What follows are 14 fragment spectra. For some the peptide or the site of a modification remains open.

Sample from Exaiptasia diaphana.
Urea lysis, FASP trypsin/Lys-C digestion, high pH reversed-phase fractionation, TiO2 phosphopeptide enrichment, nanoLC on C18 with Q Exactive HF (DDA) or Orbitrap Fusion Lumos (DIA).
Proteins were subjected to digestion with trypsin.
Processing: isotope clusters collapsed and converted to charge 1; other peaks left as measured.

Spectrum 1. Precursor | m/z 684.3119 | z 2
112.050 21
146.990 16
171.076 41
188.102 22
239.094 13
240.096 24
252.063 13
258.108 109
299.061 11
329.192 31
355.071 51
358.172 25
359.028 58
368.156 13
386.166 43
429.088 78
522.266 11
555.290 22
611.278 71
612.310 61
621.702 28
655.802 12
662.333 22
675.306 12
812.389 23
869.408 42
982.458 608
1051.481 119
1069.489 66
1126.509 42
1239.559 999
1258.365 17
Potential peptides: no peptide assigned

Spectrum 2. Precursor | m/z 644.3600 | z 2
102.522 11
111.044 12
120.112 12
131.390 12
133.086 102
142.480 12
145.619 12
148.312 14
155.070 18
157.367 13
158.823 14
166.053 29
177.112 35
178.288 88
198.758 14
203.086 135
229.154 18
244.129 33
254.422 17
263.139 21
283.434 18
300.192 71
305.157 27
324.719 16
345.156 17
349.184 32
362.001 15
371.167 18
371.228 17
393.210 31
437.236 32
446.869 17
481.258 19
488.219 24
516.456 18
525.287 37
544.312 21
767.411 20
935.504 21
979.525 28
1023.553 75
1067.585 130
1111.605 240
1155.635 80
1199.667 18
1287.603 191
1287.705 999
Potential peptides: not identified

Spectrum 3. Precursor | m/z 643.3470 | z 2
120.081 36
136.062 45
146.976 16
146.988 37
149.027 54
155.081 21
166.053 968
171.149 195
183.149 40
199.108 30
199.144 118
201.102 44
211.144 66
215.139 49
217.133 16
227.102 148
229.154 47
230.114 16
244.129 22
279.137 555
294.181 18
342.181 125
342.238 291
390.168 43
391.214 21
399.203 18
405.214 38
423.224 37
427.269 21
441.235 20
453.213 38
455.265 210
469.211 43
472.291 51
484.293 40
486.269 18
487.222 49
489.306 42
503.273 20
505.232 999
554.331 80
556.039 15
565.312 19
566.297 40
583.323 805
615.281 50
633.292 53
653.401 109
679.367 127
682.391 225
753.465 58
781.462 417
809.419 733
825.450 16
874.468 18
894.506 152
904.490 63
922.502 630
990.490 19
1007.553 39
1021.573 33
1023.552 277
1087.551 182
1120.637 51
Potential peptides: no confident match

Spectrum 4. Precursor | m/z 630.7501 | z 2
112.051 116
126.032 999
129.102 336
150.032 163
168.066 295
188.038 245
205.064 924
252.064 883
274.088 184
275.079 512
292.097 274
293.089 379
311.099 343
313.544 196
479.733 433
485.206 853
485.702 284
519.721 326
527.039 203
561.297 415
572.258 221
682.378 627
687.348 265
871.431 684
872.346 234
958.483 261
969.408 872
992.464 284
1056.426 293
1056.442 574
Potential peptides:
- GM[Oxidation]SPSGS[Phospho]PTSTR (prob. 0.85)
Molecular formula: C45H78N15O23PS
Precursor mass error: +0.2 ppm
Backbone bonds with an ion: 4 of 11
Identified fragments: b2 205.06; b3-H2O 274.09; b3 292.10; y10-H3PO4++ 479.73; y9++ 485.21; y10-H2O++ 519.72; y5 561.30; y7-H3PO4 687.35; y9-H3PO4 871.43; y8 872.35; y9 969.41; y10 1056.44

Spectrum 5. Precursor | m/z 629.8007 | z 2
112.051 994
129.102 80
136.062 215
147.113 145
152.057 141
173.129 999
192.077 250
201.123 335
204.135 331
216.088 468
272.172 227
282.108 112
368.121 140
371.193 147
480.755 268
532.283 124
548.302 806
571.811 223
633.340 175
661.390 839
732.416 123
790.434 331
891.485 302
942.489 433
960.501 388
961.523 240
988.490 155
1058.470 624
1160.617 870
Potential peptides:
- SLS[Phospho]TEIGTSVGK (prob. 0.98)
Molecular formula: C49H88N13O23P
Precursor mass error: +1.2 ppm
Backbone bonds with an ion: 7 of 11
Identified fragments: y1-H2O 129.10; y1 147.11; a2 173.13; b2 201.12; y2 204.14; b3 368.12; b4-H3PO4 371.19; y10-H3PO4++ 480.76; y6 548.30; y7 661.39; y8 790.43; y9 891.49; y10-H3PO4 960.50; y10 1058.47

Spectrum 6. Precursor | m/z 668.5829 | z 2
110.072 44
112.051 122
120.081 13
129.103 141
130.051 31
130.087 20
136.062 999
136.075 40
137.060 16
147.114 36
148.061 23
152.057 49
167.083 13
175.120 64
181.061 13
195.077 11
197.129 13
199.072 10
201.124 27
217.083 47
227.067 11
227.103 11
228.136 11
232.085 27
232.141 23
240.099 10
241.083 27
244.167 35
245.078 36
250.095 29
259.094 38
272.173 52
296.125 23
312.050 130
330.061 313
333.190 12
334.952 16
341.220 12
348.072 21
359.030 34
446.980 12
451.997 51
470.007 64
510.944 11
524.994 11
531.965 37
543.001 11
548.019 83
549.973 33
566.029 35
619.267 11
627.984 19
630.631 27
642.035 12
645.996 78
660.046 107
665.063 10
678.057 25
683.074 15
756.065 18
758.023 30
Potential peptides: unidentified

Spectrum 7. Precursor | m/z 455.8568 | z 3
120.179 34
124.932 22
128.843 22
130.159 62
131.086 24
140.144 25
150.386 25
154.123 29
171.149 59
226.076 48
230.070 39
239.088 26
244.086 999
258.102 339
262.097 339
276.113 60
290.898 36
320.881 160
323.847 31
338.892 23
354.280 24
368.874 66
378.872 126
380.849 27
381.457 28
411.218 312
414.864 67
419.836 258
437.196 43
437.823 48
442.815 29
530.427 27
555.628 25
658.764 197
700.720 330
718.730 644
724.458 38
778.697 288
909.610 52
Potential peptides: no confident match

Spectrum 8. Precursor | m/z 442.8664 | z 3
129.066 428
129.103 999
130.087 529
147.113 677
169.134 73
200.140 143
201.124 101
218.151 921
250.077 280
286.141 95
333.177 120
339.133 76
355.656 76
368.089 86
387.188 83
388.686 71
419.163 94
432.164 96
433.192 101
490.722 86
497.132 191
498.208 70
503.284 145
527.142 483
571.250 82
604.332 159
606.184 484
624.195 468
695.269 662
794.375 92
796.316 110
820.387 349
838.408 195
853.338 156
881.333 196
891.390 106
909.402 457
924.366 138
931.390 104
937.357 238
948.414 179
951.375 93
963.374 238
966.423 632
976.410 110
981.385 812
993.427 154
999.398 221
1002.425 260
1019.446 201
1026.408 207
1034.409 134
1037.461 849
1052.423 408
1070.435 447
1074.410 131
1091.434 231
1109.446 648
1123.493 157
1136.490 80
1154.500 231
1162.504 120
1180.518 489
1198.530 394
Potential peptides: unidentified

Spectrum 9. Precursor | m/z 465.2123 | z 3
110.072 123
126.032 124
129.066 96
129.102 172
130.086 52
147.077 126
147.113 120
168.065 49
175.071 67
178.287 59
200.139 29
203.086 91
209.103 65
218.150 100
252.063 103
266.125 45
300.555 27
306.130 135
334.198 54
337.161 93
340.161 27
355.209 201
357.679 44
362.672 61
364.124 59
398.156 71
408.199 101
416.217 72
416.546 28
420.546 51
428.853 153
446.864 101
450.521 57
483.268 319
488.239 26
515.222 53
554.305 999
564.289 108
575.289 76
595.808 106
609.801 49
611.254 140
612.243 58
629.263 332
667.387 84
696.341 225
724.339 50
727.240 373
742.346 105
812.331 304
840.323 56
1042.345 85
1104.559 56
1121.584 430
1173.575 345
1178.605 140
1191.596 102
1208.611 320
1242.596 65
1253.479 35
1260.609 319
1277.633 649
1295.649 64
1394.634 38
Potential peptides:
- SSS[Phospho]RDNLAQHAK (prob. 0.90)
- S[Phospho]SSRDNLAQHAK (prob. 0.05)
The doubt is over which residue is modified.
Molecular formula: C52H89N20O23P
Precursor mass error: +0.3 ppm
Backbone bonds with an ion: 7 of 11
Identified fragments under the best match: imm(H) 110.07; y1-H2O 129.10; y1-NH3 130.09; a2 147.08; y1 147.11; b2 175.07; y2-H2O 200.14; int. HA 209.10; y2 218.15; int. QH 266.13; y6++ 334.20; int. AQH 337.16; y3 355.21; b6++ 364.12; int. AQHA 408.20; y4 483.27; b5-H3PO4 515.22; y5 554.31; b6-H3PO4 629.26; y6 667.39; b6 727.24; b7-H3PO4 742.35; a7 812.33; b7 840.32; y10-H3PO4 1121.58; y11-H3PO4 1208.61

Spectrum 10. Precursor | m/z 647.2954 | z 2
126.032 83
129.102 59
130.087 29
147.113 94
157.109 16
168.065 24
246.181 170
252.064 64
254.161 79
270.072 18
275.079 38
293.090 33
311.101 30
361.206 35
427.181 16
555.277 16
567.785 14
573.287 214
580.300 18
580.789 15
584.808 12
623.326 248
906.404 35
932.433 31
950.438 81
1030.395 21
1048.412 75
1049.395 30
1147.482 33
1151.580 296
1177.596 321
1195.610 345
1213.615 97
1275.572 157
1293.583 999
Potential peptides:
- RPANTT[Phospho]PDDVK (prob. 0.85)
- RPANT[Phospho]TPDDVK (prob. 0.15)
The doubt is over which residue is modified.
Molecular formula: C50H85N16O22P
Precursor mass error: +0.0 ppm
Backbone bonds with an ion: 5 of 10
Identified fragments under the best match: y1-H2O 129.10; y1-NH3 130.09; y1 147.11; y2 246.18; b2 254.16; y3 361.21; int. PDDV 427.18; y5-H2O 555.28; y5 573.29; b6-H3PO4 623.33; b9-H3PO4 950.44; b9-H2O 1030.40; b9 1048.41; b10 1147.48; parent 1293.58

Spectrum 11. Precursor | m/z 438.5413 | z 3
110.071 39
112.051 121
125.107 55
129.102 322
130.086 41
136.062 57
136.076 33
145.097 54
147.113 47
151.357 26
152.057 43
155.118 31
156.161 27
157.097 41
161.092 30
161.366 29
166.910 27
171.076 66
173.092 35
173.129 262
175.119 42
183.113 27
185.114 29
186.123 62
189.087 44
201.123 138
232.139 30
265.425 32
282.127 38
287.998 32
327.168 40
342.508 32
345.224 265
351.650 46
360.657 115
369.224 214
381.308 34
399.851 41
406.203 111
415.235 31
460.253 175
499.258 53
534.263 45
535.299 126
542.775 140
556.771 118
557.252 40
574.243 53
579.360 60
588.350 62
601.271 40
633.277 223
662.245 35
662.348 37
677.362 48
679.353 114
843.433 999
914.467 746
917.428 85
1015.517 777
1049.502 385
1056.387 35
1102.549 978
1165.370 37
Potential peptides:
- LSTAGS[Phospho]EKDLGR (prob. 0.98)
Molecular formula: C50H89N16O23P
Precursor mass error: -0.3 ppm
Backbone bonds with an ion: 6 of 11
Identified fragments: int. TA-CO 145.10; int. ST-CO 161.09; int. ST-H2O 171.08; int. TA 173.09; a2 173.13; y1 175.12; b2-H2O 183.11; int. ST 189.09; b2 201.12; y2 232.14; y3 345.22; y4 460.25; b6-H3PO4 499.26; y10++ 557.25; y5 588.35; y8-H3PO4 843.43; y9-H3PO4 914.47; y10-H3PO4 1015.52; y11-H3PO4 1102.55

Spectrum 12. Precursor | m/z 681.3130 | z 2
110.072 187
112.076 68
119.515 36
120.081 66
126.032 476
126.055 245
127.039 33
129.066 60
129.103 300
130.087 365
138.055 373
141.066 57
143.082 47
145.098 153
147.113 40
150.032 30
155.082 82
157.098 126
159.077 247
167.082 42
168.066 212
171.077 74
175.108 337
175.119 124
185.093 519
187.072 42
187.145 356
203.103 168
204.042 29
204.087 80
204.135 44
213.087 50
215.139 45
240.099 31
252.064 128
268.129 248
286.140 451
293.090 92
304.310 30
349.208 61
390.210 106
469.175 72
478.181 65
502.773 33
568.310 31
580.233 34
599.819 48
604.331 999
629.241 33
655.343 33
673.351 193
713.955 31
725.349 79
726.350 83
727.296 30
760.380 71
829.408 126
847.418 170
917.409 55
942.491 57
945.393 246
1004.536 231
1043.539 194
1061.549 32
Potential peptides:
- TTTLSSS[Phospho]PGTTTK (prob. 0.65)
- TTTLS[Phospho]SSPGTTTK (prob. 0.20)
- TTTLSS[Phospho]SPGTTTK (prob. 0.10)
The doubt is over which residue is modified.
Identified fragments under the best match: y1-H2O 129.10; y1-NH3 130.09; y1 147.11; a2 175.11; b2-H2O 185.09; b2 203.10; b3-H2O 286.14; y3 349.21; y6 604.33; y7-H3PO4 673.35; y8-H3PO4 760.38; y9-H3PO4 847.42; y9 945.39; y11-H3PO4 1061.55

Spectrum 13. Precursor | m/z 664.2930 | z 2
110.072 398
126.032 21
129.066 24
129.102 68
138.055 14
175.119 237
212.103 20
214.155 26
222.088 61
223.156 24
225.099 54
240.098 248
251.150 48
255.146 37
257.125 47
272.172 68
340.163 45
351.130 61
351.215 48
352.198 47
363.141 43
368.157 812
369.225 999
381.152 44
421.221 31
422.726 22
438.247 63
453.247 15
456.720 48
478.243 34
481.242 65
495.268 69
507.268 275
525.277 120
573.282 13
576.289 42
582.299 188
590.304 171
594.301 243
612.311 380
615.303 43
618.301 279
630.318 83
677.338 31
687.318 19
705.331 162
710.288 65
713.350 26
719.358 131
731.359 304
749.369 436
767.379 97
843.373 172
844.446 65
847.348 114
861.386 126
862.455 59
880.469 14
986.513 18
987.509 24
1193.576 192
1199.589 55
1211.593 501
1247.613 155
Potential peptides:
- [Gln->pyro-Glu]-QQQLHSSS[Phospho]PPR (prob. 0.95)
Molecular formula: C52H83N18O21P
Precursor mass error: -0.2 ppm
Backbone bonds with an ion: 8 of 10
Identified fragments: imm(H) 110.07; y1 175.12; a2 212.10; b2-H2O 222.09; int. LH-CO 223.16; int. HS 225.10; b2 240.10; int. LH 251.15; y2-NH3 255.15; int. QQ 257.13; y2 272.17; a3 340.16; b3-NH3 351.13; y3-H2O 351.22; y3-NH3 352.20; b3 368.16; y3 369.23; y4-H3PO4 438.25; a4 453.25; b4 481.24; int. QQLH 507.27; y5-H3PO4 525.28; a5 590.30; y6-H3PO4 612.31; parent-H3PO4++ 615.30; b5 618.30; a6 677.34; b6-H2O 687.32; b6 705.33; y6 710.29; y7-H3PO4 749.37; y7 847.35; b8-H3PO4 861.39; y8-H3PO4 862.46

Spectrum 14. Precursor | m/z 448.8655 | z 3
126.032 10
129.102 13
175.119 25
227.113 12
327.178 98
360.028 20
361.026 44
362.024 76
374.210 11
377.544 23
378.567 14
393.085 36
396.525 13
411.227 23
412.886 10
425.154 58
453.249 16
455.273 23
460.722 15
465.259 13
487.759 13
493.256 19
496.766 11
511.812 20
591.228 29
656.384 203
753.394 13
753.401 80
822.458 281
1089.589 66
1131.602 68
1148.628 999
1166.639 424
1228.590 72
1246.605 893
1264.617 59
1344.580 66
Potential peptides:
- SRT[Phospho]PS[Phospho]PVRER (prob. 0.75)
- S[Phospho]RTPS[Phospho]PVRER (prob. 0.15)
The doubt is over which residue is modified.
Identified fragments under the best match: y1 175.12; b2-NH3 227.11; b3-H3PO4 327.18; b3 425.15; y7++ 460.72; b5-H3PO4 591.23; y5 656.38; y7-H3PO4 822.46; parent 1344.58